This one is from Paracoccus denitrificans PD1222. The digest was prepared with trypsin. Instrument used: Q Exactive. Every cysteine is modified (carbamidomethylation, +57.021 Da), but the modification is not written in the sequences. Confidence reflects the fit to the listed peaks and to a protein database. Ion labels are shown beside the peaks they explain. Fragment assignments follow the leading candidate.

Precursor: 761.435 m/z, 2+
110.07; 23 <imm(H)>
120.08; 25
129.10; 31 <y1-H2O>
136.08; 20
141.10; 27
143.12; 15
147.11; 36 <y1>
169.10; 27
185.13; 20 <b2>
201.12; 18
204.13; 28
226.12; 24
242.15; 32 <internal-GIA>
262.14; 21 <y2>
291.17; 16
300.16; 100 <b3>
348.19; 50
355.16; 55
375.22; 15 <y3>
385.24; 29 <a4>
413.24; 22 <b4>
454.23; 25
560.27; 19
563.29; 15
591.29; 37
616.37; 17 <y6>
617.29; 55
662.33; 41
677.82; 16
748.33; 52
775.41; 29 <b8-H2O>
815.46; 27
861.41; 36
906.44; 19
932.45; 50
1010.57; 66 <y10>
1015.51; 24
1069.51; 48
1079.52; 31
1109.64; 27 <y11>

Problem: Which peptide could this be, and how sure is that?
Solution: LADLVSGHLGIALDK
Confidence: confident, 99%